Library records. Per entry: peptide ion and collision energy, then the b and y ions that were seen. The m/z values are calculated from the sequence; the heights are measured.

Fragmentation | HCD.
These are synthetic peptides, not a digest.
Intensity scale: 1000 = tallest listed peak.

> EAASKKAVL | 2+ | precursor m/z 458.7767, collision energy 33
132.102/850 (y1+),
201.087/850 (b2+),
231.170/410 (y2+),
244.129/180 (b5++),
272.124/710 (b3+),
279.702/40 (y5++),
323.218/330 (y6++),
343.695/90 (b7++),
358.737/870 (y7++),
359.156/230 (b4+),
393.229/330 (b8++),
394.255/1000 (y8++),
430.302/500 (y4+),
558.397/360 (y5+),
615.346/360 (b6+),
645.429/880 (y6+),
686.383/690 (b7+),
716.466/530 (y7+),
785.452/280 (b8+),
787.504/110 (y8+)

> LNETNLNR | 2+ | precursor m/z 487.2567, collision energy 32
175.119/120 (y1+),
228.134/390 (b2+),
289.162/200 (y2+),
357.177/60 (b3+),
402.246/180 (y3+),
458.225/10 (b4+),
516.289/510 (y4+),
572.267/10 (b5+),
617.337/760 (y5+),
746.379/1000 (y6+),
860.422/670 (y7+)

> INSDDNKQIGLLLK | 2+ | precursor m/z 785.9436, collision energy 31
147.113/640 (y1+),
228.134/500 (b2+),
260.197/890 (y2+),
315.166/120 (b3+),
373.281/480 (y3+),
430.193/70 (b4+),
486.365/110 (y4+),
513.837/80 (y9++),
514.754/20 (b9++),
543.265/150 (b10++),
543.386/690 (y5+),
545.220/100 (b5+),
571.351/90 (y10++),
599.807/230 (b11++),
628.864/110 (y11++),
656.349/90 (b12++),
656.471/330 (y6+),
659.263/80 (b6+),
672.380/710 (y12++),
712.891/60 (b13++),
729.402/1000 (y13++),
784.529/360 (y7+),
787.358/90 (b7+),
912.624/150 (y8+),
915.417/220 (b8+),
1026.667/200 (y9+),
1028.501/160 (b9+),
1085.522/240 (b10+),
1141.694/160 (y10+),
1198.606/320 (b11+),
1256.721/110 (y11+),
1311.690/210 (b12+),
1343.753/330 (y12+),
1424.774/60 (b13+),
1457.796/40 (y13+)

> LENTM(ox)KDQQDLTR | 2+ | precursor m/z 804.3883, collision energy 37
175.119/260 (y1+),
243.134/340 (b2+),
276.167/170 (y2+),
357.177/140 (b3+),
389.251/530 (y3+),
458.225/80 (b4+),
502.262/110 (y8++),
504.278/150 (y4+),
575.780/70 (y9++),
626.304/40 (y10++),
632.336/220 (y5+),
683.325/80 (y11++),
760.395/680 (y6+),
875.422/1000 (y7+),
1003.517/580 (y8+),
1150.552/30 (y9+)

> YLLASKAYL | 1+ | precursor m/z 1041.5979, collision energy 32
277.155/830 (b2+),
295.165/40 (y2+),
390.239/520 (b3+),
461.276/250 (b4+),
494.297/290 (y4+),
548.308/140 (b5+),
581.329/190 (y5+),
652.366/120 (y6+),
676.403/160 (b6+),
747.440/1000 (b7+),
765.451/100 (y7+),
910.503/280 (b8+)

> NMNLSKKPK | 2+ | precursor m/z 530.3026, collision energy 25
147.113/100 (y1+),
244.166/820 (y2+),
246.091/710 (b2+),
360.134/350 (b3+),
372.261/250 (y3+),
407.761/420 (y7++),
457.250/50 (b8++),
473.218/240 (b4+),
473.281/390 (y8++),
500.355/110 (y4+),
560.250/120 (b5+),
587.388/540 (y5+),
688.345/80 (b6+),
700.472/360 (y6+),
814.515/1000 (y7+),
816.440/570 (b7+),
913.492/50 (b8+),
945.555/40 (y8+)

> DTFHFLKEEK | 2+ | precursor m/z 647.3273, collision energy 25
147.113/330 (y1+),
217.082/120 (b2+),
276.155/750 (y2+),
364.150/30 (b3+),
405.198/230 (y3+),
465.756/720 (y7++),
501.209/460 (b4+),
509.753/40 (b8++),
533.293/240 (y4+),
539.290/830 (y8++),
574.275/230 (b9++),
589.814/1000 (y9++),
646.377/370 (y5+),
648.278/370 (b5+),
761.362/320 (b6+),
793.445/620 (y6+),
889.457/130 (b7+),
930.504/340 (y7+),
1018.499/340 (b8+),
1077.573/100 (y8+),
1147.542/310 (b9+)

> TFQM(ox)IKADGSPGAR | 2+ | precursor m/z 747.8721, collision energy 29
175.119/143 (y1+),
249.123/143 (b2+),
377.182/286 (b3+),
400.230/286 (y4+),
429.725/36 (y9++),
487.262/36 (y5+),
524.217/428 (b4+),
544.284/607 (y6+),
559.785/250 (y11++),
623.814/500 (y12++),
637.301/143 (b5+),
659.311/393 (y7+),
697.348/179 (y13++),
730.348/1000 (y8+),
836.433/71 (b7+),
858.443/964 (y9+),
951.460/143 (b8+),
971.527/393 (y10+),
1095.514/71 (b10+),
1118.562/107 (y11+),
1246.621/36 (y12+)

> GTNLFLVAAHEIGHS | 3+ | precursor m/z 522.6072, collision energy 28
106.050/10 (y1+),
159.076/170 (b2+),
243.109/30 (y2+),
273.119/220 (b3+),
300.130/50 (y3+),
340.162/40 (y6++),
375.680/50 (y7++),
386.203/100 (b4+),
411.199/190 (y8++),
413.214/50 (y4+),
460.733/380 (y9++),
517.275/750 (y10++),
533.272/20 (b5+),
542.257/50 (y5+),
590.809/1000 (y11++),
646.356/20 (b6+),
647.351/250 (y12++),
679.316/90 (y6+),
704.373/270 (y13++),
750.353/80 (y7+),
821.390/170 (y8+),
920.458/110 (y9+),
1033.542/40 (y10+),
1180.611/20 (y11+)

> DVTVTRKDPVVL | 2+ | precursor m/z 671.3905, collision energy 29
132.102/40 (y1+),
215.103/510 (b2+),
231.170/360 (y2+),
316.150/410 (b3+),
400.735/20 (b7++),
415.219/50 (b4+),
427.292/350 (y4+),
458.248/270 (b8++),
464.285/10 (y8++),
506.775/160 (b9++),
513.819/60 (y9++),
516.266/40 (b5+),
542.318/990 (y5+),
556.309/880 (b10++),
564.343/310 (y10++),
605.843/1000 (b11++),
613.877/200 (y11++),
670.413/20 (y6+),
672.367/90 (b6+),
800.462/170 (b7+),
826.515/30 (y7+),
915.489/730 (b8+),
927.562/130 (y8+),
1012.542/20 (b9+),
1026.631/70 (y9+),
1111.611/200 (b10+),
1127.678/140 (y10+)

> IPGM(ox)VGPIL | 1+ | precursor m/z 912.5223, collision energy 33
211.144/390 (b2+),
245.186/50 (y2+),
268.166/500 (b3+),
342.239/460 (y3+),
399.260/360 (y4+),
415.201/1000 (b4+),
498.329/200 (y5+),
514.269/510 (b5+),
571.291/360 (b6+),
645.364/30 (y6+),
668.344/290 (b7+),
702.385/20 (y7+),
781.428/220 (b8+),
799.438/500 (y8+)

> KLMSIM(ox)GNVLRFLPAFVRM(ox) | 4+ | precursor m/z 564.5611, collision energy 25
166.053/94 (y1+),
284.649/125 (y4++),
322.154/62 (y2+),
360.693/172 (b6++),
368.694/859 (y6++),
373.227/31 (b3+),
389.204/16 (b7++),
420.570/125 (b11+++),
421.223/188 (y3+),
446.225/47 (b8++),
460.259/141 (b4+),
469.593/125 (b12+++),
495.759/78 (b9++),
507.288/109 (b13+++),
539.639/31 (b14+++),
561.634/31 (y14+++),
568.291/453 (y4+),
573.343/203 (b5+),
576.821/16 (y9++),
630.352/188 (b11++),
633.363/266 (y10++),
639.328/203 (y5+),
682.897/109 (y11++),
697.397/31 (b18+++),
703.886/875 (b12++),
720.378/31 (b6+),
736.381/734 (y6+),
739.919/47 (y12++),
760.428/1000 (b13++),
768.429/328 (y13++),
841.947/47 (y14++),
844.473/250 (b15++),
891.443/31 (b8+),
918.007/31 (b16++)

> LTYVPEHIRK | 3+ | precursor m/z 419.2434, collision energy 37
147.113/70 (y1+),
215.139/80 (b2+),
277.182/170 (y4++),
303.214/70 (y2+),
341.703/30 (y5++),
390.230/570 (y6++),
416.298/120 (y3+),
439.764/40 (y7++),
553.357/400 (y4+),
555.309/20 (b9++),
682.399/220 (y5+),
779.452/1000 (y6+),
878.521/90 (y7+)

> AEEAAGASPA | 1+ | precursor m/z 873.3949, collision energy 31
187.108/1000 (y2+),
201.087/640 (b2+),
274.140/460 (y3+),
330.130/810 (b3+),
401.167/540 (b4+),
472.204/290 (b5+),
529.225/380 (b6+),
600.262/570 (b7+),
687.294/350 (b8+)